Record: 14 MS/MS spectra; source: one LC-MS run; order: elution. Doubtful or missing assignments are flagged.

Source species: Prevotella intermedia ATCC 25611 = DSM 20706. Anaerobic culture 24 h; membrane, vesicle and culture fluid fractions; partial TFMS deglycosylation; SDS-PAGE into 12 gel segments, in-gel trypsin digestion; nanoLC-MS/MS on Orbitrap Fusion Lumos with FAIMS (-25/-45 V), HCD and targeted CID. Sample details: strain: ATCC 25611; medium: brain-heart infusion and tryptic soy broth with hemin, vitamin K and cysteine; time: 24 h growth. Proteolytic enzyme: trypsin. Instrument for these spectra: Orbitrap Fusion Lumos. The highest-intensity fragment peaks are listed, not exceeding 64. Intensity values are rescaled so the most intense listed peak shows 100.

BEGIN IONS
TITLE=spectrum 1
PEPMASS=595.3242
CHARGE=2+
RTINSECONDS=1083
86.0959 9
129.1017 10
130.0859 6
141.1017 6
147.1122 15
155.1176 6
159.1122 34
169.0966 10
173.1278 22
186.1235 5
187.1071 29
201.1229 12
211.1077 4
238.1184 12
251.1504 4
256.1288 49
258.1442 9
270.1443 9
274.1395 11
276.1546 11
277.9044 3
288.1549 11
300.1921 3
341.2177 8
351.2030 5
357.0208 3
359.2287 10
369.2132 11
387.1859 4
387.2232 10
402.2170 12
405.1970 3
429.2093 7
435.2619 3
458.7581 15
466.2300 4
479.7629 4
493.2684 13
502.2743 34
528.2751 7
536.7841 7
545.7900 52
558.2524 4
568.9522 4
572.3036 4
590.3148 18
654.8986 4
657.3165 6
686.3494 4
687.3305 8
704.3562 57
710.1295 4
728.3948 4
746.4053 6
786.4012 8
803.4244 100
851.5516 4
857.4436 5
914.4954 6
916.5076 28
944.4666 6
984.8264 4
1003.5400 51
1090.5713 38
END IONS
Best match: VSSIVNK[Carbamidomethyl]EEK
How sure: 75%
Marked peaks: imm L/I at 86.0959, y1-H2O at 129.1017, y1-NH3 at 130.0859, y1 at 147.1122, a2 at 159.1122, b2-H2O at 169.0966, int. SI-CO at 173.1278, b2 at 187.1071, int. SI at 201.1229, b3-H2O at 256.1288, y2-H2O at 258.1442, int. SSI-H2O at 270.1443, b3 at 274.1395, y2 at 276.1546, int. SSI at 288.1549, int. SIV at 300.1921, a4 at 359.2287, b4-H2O at 369.2132, y3-H2O at 387.1859, b4 at 387.2232, y6²⁺ at 402.2170, y3 at 405.1970, int. NK[Carbamidomethyl]E at 429.2093, y7²⁺ at 458.7581, y8-H2O²⁺ at 493.2684, y8²⁺ at 502.2743, int. VNK[Carbamidomethyl]E at 528.2751, y9-H2O²⁺ at 536.7841, y9²⁺ at 545.7900, int. NK[Carbamidomethyl]EE at 558.2524, y4-H2O at 572.3036, y4 at 590.3148, y5-H2O at 686.3494, y5-NH3 at 687.3305, y5 at 704.3562, y6-NH3 at 786.4012, y6 at 803.4244, b8 at 914.4954, y7 at 916.5076, y8 at 1003.5400, y9 at 1090.5713

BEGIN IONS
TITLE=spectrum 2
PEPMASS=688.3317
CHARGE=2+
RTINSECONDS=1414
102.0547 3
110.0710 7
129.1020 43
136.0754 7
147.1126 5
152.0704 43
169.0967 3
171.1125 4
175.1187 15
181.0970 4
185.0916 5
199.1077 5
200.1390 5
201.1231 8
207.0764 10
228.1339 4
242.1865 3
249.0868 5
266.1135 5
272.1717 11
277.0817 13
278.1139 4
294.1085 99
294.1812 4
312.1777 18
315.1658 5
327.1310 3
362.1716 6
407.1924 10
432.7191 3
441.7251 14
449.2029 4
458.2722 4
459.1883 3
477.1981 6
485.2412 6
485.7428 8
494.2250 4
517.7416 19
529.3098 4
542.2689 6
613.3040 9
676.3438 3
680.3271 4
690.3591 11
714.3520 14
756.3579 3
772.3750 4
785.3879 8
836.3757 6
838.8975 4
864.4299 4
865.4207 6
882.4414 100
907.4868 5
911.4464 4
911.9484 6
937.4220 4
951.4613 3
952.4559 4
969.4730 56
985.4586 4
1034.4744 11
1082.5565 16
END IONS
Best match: unassigned

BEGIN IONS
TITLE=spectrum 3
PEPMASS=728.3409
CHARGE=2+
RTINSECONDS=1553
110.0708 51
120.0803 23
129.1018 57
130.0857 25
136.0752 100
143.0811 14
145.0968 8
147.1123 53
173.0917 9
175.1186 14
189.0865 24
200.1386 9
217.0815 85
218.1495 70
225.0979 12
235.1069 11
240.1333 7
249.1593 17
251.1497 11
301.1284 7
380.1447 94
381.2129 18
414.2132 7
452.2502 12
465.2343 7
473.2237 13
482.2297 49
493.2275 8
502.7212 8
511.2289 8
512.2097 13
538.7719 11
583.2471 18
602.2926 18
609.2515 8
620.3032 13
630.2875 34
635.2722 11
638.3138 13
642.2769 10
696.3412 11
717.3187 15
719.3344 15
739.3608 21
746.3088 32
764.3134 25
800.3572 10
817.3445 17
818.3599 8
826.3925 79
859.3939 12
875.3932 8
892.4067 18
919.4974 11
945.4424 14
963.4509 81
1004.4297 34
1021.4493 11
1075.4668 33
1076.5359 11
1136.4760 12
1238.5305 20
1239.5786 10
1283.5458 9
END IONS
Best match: no confident match

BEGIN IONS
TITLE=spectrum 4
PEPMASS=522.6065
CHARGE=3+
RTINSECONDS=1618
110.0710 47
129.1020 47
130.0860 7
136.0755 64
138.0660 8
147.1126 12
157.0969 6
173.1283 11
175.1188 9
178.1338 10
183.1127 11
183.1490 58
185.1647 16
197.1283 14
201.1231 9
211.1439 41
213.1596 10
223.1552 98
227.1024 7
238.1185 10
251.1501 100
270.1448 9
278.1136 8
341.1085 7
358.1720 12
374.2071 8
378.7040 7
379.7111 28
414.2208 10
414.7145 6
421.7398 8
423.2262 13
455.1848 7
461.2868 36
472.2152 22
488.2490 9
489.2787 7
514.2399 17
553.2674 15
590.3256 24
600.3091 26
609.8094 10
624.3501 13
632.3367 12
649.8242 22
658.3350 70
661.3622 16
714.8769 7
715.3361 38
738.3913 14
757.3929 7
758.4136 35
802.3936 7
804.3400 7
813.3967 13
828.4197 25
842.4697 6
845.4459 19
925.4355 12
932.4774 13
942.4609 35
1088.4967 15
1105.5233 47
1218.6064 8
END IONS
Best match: HLPIYNLDKNND[Dehydrated]K
How sure: 90%
Marked peaks: imm H at 110.0710, y1-H2O at 129.1020, y1-NH3 at 130.0860, imm Y at 136.0755, y1 at 147.1126, int. LP-CO at 183.1490, int. LP at 211.1439, a2 at 223.1552, y2-NH3 at 227.1024, b2 at 251.1501, int. YN at 278.1136, y3 at 358.1720, int. PIY at 374.2071, y7²⁺ at 414.7145, y4-NH3 at 455.1848, b4 at 461.2868, y4 at 472.2152, int. PIYN at 488.2490, y9²⁺ at 553.2674, y5 at 600.3091, y10²⁺ at 609.8094, b5 at 624.3501, y11-NH3²⁺ at 649.8242, y11²⁺ at 658.3350, y12²⁺ at 714.8769, y6 at 715.3361, b6 at 738.3913, y7 at 828.4197, y8-NH3 at 925.4355, y8 at 942.4609, y9-NH3 at 1088.4967, y9 at 1105.5233, y10 at 1218.6064

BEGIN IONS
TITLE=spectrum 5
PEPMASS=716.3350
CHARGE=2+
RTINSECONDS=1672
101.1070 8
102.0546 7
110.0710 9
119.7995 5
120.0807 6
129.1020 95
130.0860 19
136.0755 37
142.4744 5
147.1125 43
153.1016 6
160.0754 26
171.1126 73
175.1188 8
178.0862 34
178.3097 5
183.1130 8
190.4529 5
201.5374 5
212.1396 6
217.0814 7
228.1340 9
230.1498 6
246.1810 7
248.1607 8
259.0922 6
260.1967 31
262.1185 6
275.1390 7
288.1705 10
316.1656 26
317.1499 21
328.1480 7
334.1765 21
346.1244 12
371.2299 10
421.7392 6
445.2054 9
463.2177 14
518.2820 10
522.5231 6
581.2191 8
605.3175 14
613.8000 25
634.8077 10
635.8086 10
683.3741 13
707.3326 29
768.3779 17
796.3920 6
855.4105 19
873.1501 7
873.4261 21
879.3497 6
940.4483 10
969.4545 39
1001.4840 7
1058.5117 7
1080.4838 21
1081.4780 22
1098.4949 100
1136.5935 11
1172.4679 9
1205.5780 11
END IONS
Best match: [Acetyl]-YKENSYSEEIK
How sure: 85%
Marked peaks: imm K at 101.1070, imm E at 102.0546, y1-H2O at 129.1020, y1-NH3 at 130.0860, imm Y at 136.0755, y1 at 147.1125, a1 at 178.0862, int. SE at 217.0814, int. EE at 259.0922, y2 at 260.1967, b2-H2O at 316.1656, b2-NH3 at 317.1499, b2 at 334.1765, int. SEE at 346.1244, y3-H2O at 371.2299, b3-H2O at 445.2054, b3 at 463.2177, y4 at 518.2820, y5 at 605.3175, y10²⁺ at 613.8000, prec-H2O²⁺ at 707.3326, y6 at 768.3779, y7 at 855.4105, y8 at 969.4545, y9-H2O at 1080.4838, y9-NH3 at 1081.4780, y9 at 1098.4949, b9 at 1172.4679

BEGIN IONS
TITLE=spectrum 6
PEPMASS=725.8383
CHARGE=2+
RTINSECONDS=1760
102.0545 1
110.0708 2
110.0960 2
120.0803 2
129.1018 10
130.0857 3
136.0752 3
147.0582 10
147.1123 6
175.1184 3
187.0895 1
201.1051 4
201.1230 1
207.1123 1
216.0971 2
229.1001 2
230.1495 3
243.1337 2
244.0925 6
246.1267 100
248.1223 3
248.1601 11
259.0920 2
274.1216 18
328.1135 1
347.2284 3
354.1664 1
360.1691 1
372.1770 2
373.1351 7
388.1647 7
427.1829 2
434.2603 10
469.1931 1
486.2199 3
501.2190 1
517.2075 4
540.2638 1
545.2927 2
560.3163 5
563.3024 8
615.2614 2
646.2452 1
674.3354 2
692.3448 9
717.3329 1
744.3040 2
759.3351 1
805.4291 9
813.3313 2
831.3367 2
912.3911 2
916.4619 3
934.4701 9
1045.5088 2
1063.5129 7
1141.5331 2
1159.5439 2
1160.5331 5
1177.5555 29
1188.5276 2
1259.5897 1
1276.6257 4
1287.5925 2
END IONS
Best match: [Carbamyl]-MVNEELEESVTK
How sure: 85%
Marked peaks: imm E at 102.0545, y1-H2O at 129.1018, y1-NH3 at 130.0857, a1 at 147.0582, y1 at 147.1123, int. VT at 201.1230, int. NE-CO at 216.0971, y2-H2O at 230.1495, int. EL at 243.1337, int. NE at 244.0925, a2 at 246.1267, y2 at 248.1601, int. EE at 259.0920, b2 at 274.1216, y3 at 347.2284, int. EEL-H2O at 354.1664, a3 at 360.1691, int. EEL at 372.1770, int. NEE at 373.1351, b3 at 388.1647, y4 at 434.2603, int. NEEL at 486.2199, int. EELE at 501.2190, b4 at 517.2075, y5-H2O at 545.2927, y5 at 563.3024, b5 at 646.2452, y6-H2O at 674.3354, y6 at 692.3448, prec-NH3²⁺ at 717.3329, b6 at 759.3351, y7 at 805.4291, y8-H2O at 916.4619, y8 at 934.4701, y9-H2O at 1045.5088, y9 at 1063.5129, y10-H2O at 1159.5439, y10-NH3 at 1160.5331, y10 at 1177.5555, y11-NH3 at 1259.5897, y11 at 1276.6257

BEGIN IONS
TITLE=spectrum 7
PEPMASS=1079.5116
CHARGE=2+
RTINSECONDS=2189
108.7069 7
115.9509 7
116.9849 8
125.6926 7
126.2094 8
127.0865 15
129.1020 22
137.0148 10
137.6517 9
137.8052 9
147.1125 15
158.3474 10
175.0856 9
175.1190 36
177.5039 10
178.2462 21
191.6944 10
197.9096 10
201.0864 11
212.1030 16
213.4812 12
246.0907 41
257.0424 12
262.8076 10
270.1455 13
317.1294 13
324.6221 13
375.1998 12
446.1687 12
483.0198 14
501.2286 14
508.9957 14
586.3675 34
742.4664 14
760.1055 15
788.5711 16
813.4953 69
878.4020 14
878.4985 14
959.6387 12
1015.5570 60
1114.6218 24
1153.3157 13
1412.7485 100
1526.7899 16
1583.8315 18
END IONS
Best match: [Carbamyl]-AMAEEGNPNSVSDAGVGVLAAR
How sure: 80%
Marked peaks: y1 at 175.1190, int. AE at 201.0864, int. NP at 212.1030, b2 at 246.0907, b3 at 317.1294, b4 at 446.1687, y6 at 586.3675, y9 at 813.4953, y11 at 1015.5570, y12 at 1114.6218, y15 at 1412.7485, y16 at 1526.7899

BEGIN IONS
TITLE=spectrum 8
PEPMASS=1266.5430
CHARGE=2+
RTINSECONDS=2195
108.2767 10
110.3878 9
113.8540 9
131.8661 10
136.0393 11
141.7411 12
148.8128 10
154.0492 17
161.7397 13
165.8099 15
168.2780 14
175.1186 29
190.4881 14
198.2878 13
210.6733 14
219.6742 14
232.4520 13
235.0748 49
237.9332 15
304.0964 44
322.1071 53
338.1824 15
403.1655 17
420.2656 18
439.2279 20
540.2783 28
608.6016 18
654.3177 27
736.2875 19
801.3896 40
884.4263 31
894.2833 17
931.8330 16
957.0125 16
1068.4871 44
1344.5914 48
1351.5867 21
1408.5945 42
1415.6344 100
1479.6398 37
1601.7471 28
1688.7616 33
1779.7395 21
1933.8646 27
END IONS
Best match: SM[Oxidation]SVNSGTSSVAGSNWM[Dioxidation]FNTTYR
How sure: 50%
Could also be: SM[Oxidation]SVNSGTSSVAGSNW[Dioxidation]MFNTTYR (prob. 35%)
Same sequence; the site is what is uncertain.
Marked peaks under the best match: y1 at 175.1186, b2 at 235.0748, b3-H2O at 304.0964, b3 at 322.1071, y2 at 338.1824, b4-H2O at 403.1655, y3 at 439.2279, y4 at 540.2783, y5 at 654.3177, y6 at 801.3896, y11 at 1408.5945, y12 at 1479.6398

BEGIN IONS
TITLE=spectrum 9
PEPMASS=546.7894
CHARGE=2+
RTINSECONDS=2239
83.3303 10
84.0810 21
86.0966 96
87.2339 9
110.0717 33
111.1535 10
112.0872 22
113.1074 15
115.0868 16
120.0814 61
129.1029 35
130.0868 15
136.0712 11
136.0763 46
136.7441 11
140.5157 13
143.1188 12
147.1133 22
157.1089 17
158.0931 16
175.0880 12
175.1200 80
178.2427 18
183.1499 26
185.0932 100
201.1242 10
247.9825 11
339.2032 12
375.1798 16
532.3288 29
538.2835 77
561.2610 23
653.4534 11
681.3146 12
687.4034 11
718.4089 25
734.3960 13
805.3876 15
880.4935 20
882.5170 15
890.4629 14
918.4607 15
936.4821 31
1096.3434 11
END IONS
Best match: RW[Dioxidation]WPFLR
How sure: 90%
Marked peaks: imm L/I at 86.0966, imm R-NH3 at 112.0872, imm F at 120.0814, y1-H2O at 157.1089, y1-NH3 at 158.0931, y1 at 175.1200, b2 at 375.1798, y4 at 532.3288, prec-NH3²⁺ at 538.2835, b3 at 561.2610, y5 at 718.4089, b5 at 805.3876, b6 at 918.4607, y6 at 936.4821

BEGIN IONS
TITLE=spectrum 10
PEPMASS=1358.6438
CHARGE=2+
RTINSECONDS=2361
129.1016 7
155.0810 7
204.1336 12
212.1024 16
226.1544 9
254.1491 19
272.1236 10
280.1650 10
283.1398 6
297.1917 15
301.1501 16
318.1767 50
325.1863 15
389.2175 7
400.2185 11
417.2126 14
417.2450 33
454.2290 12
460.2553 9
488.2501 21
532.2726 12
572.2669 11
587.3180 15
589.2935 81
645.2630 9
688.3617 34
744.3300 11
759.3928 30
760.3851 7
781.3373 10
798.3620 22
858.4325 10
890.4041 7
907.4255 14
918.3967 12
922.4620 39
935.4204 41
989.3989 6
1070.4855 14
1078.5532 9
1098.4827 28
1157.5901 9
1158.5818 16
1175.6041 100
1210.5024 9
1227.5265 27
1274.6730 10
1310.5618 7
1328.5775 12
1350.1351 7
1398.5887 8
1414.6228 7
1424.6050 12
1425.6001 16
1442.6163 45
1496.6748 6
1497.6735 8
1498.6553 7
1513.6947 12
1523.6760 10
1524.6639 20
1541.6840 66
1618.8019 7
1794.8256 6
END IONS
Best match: [Delta:H(2)C(2)]-QGIETNEHYETNVPGVYAVGDVNGK
How sure: 90%
Marked peaks: y1-H2O at 129.1016, b1 at 155.0810, y2 at 204.1336, b2 at 212.1024, int. VPG at 254.1491, int. VGD at 272.1236, a3 at 297.1917, y3-NH3 at 301.1501, y3 at 318.1767, b3 at 325.1863, y4-NH3 at 400.2185, int. PGVY at 417.2126, y4 at 417.2450, b4 at 454.2290, int. PGVYA at 488.2501, y5 at 532.2726, y6-NH3 at 572.2669, int. PGVYAV at 587.3180, y6 at 589.2935, y7 at 688.3617, y8 at 759.3928, b7-NH3 at 781.3373, b7 at 798.3620, a8 at 907.4255, b8-NH3 at 918.3967, y9 at 922.4620, b8 at 935.4204, a9 at 1070.4855, y11 at 1078.5532, b9 at 1098.4827, y12-H2O at 1157.5901, y12-NH3 at 1158.5818, y12 at 1175.6041, b10-NH3 at 1210.5024, b10 at 1227.5265, y13 at 1274.6730, b11-H2O at 1310.5618, b11 at 1328.5775, prec-NH3²⁺ at 1350.1351, a12 at 1414.6228, b12-H2O at 1424.6050, b12-NH3 at 1425.6001, b12 at 1442.6163, a13 at 1513.6947, b13-H2O at 1523.6760, b13-NH3 at 1524.6639, b13 at 1541.6840, y16 at 1618.8019, b16 at 1794.8256

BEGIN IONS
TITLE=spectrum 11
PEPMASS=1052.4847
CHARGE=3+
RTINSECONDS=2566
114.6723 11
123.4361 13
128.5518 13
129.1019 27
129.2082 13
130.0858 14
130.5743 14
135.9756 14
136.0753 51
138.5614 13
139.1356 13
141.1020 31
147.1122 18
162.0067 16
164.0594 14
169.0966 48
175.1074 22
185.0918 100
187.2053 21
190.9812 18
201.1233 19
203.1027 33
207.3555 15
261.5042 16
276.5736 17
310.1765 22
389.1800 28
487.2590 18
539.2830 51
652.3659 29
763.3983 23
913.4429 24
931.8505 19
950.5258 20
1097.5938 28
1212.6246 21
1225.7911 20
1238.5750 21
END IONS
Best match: KGEPGYN[Deamidated]VSSYM[Oxidation]HGQQYDFGLQLGATYK
How sure: 75%
Marked peaks: y1-H2O at 129.1019, y1-NH3 at 130.0858, imm Y at 136.0753, y1 at 147.1122, b2-NH3 at 169.0966, y2 at 310.1765, y5 at 539.2830, y6 at 652.3659, y7-NH3 at 763.3983, y16²⁺ at 913.4429, y9 at 950.5258, y10 at 1097.5938, y11 at 1212.6246

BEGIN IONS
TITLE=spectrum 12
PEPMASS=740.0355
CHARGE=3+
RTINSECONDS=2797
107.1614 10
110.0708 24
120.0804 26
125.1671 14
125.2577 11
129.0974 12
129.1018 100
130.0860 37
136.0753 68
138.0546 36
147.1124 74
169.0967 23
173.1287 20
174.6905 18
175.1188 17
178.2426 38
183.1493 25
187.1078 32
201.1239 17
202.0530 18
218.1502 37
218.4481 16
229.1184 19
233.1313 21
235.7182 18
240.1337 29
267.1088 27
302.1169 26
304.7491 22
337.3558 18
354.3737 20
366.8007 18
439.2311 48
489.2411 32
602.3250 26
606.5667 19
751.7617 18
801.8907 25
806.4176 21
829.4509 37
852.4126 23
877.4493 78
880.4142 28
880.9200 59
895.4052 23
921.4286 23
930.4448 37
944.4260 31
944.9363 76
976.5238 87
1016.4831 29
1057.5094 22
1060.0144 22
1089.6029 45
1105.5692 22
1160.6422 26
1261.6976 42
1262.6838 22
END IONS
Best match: VSATGVTYGSVNTAIVAEELAK with a calcium ion in place of two protons (+37.947 Da) (unlocalised)
How sure: 40%
Marked peaks: y1-H2O at 129.1018, y1-NH3 at 130.0860, imm Y at 136.0753, y1 at 147.1124, b2-H2O at 169.0967, b2 at 187.1078, y2-NH3 at 201.1239, y2 at 218.1502, b3-H2O at 240.1337, y15²⁺ at 801.8907, y16²⁺ at 852.4126, y18²⁺ at 930.4448, y21²⁺ at 1060.0144

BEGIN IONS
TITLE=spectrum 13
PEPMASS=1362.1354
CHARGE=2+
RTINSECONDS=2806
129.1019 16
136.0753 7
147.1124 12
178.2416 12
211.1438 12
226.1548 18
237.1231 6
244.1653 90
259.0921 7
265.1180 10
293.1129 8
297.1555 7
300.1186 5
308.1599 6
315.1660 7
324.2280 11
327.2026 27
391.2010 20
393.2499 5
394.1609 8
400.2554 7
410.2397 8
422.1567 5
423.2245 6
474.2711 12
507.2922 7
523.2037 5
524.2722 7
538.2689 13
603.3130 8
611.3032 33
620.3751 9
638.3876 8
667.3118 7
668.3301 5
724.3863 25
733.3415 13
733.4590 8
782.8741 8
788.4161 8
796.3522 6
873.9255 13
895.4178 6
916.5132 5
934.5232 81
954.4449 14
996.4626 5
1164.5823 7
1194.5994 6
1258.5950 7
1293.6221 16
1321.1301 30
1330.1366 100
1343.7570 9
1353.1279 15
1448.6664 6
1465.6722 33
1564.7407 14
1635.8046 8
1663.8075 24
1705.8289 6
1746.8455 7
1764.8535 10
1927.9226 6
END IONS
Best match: [Acetyl]-EQC[Carbamidomethyl]GPALRPIEGDVVTYEEFM[Oxidation]PK
How sure: 50%
Marked peaks: y1-H2O at 129.1019, imm Y at 136.0753, y1 at 147.1124, y2-H2O at 226.1548, y2 at 244.1653, b2 at 300.1186, y3-CH4SO at 327.2026, y3 at 391.2010, int. TYE at 394.1609, int. YEE at 422.1567, y4-CH4SO at 474.2711, int. TYEE at 523.2037, y4 at 538.2689, y5-CH4SO at 603.3130, int. PIEGDV at 611.3032, y5 at 667.3118, b13²⁺ at 733.3415, b14²⁺ at 782.8741, y6 at 796.3522, b16-H2O²⁺ at 873.9255, y7-CH4SO at 895.4178, b8 at 954.4449, y8-CH4SO at 996.4626, b10 at 1164.5823, y10-CH4SO at 1194.5994, y10 at 1258.5950, b11 at 1293.6221, prec-CH4SO²⁺ at 1330.1366, prec-H2O²⁺ at 1353.1279, b13 at 1465.6722, b14 at 1564.7407, a15 at 1635.8046, b15 at 1663.8075, y15-CH4SO at 1705.8289, b16-H2O at 1746.8455, b16 at 1764.8535, b17 at 1927.9226

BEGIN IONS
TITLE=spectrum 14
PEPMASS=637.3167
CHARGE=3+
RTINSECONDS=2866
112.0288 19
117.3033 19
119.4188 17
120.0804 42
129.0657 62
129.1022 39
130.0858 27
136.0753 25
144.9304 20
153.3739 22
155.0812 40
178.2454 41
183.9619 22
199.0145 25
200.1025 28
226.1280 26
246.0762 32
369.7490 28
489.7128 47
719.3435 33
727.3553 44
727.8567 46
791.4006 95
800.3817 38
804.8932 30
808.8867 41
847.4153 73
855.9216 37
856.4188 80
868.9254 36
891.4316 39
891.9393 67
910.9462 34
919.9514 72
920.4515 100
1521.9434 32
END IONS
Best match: AGAEGAQIIENPILSNFK plus a calcium ion in place of two protons (+37.947 Da), site not determined
How sure: 40%
Marked peaks: imm F at 120.0804, b2 at 129.0657, y1-H2O at 129.1022, y1-NH3 at 130.0858, b3 at 200.1025, y14²⁺ at 791.4006, y15-NH3²⁺ at 847.4153, y15²⁺ at 855.9216, y16²⁺ at 891.4316, y16²⁺+i at 891.9393, y17-H2O²⁺ at 910.9462, y17²⁺ at 919.9514, y17²⁺+i at 920.4515